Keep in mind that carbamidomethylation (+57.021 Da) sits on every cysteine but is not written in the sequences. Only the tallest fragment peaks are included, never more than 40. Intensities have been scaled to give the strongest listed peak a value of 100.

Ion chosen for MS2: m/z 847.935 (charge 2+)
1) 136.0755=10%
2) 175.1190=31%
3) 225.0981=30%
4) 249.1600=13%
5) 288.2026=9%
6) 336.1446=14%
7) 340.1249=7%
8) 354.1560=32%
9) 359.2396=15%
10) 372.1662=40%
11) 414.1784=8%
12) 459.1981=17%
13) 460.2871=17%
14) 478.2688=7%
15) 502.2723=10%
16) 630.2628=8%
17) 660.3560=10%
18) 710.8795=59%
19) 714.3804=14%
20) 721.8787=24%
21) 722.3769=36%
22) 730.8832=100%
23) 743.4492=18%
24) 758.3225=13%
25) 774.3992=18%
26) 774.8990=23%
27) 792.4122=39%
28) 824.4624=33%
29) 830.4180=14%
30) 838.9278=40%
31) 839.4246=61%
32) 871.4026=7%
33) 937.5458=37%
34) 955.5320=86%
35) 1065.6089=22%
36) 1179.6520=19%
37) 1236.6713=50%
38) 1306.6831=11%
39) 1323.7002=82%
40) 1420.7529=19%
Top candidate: FSHSGNQLD[-18.0106]GPITALR (highly likely)
Mods: dehydration on D9
Theoretical neutral mass: 1693.8536 Da
Share of listed intensity explained: 70%
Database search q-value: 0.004
Ions assigned: 175.1190 -> y1, 225.0981 -> internal SH, 288.2026 -> y2, 354.1560 -> b3-H2O, 359.2396 -> y3, 372.1662 -> b3, 459.1981 -> b4, 460.2871 -> y4, 630.2628 -> b6, 721.8787 -> y14-H2O^2, 722.3769 -> y14-NH3^2, 730.8832 -> y14^2, 758.3225 -> b7, 774.3992 -> y15^2, 774.8990 -> y15^2 isotope, 824.4624 -> y8, 838.9278 -> precursor-H2O^2, 839.4246 -> precursor-NH3^2, 871.4026 -> b8, 937.5458 -> y9, 1065.6089 -> y10, 1179.6520 -> y11, 1236.6713 -> y12, 1306.6831 -> y13-NH3, 1323.7002 -> y13

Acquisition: Conditions of this sample: organism: human gut microbiota; material: fecal microbes (stool). Proteolysis: trypsin. MS/MS on Orbitrap Fusion, fragmentation by HCD.